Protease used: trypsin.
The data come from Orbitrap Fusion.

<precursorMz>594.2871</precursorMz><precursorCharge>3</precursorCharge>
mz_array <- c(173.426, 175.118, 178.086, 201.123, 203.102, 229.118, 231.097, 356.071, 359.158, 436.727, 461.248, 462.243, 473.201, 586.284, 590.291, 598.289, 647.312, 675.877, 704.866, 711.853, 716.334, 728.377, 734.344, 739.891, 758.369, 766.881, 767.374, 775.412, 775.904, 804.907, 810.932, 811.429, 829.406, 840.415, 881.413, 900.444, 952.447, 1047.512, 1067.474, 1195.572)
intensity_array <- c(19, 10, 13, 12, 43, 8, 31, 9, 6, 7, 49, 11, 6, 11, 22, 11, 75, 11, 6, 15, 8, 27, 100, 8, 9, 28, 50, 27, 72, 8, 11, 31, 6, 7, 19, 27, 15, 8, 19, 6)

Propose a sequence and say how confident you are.
TEQNLKDAFSGESQAR
How sure: 99%

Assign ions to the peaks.
175.118  y1
461.248  y4
590.291  y5
647.312  y6
734.344  y7
881.413  y8
952.447  y9
1067.474  y10
1195.572  y11
598.289  y11++
711.853  y13++
231.097  b2
359.158  b3
473.201  b4
586.284  b5
829.406  b7
900.444  b8
1047.512  b9
716.334  y7-H2O
766.881  y14-H2O++
767.374  y14-NH3++
203.102  a2

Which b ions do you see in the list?
b2, b3, b4, b5, b7, b8 and b9.

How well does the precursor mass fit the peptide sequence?
Referenced to the computed m/z of 594.2869, the error is +0.4 ppm.

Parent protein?
Rubrerythrin (ABID13_001890, A0A3E2VDS5, Enterocloster citroniae), residues 10 to 25; it is shared, with other genes numbering 2.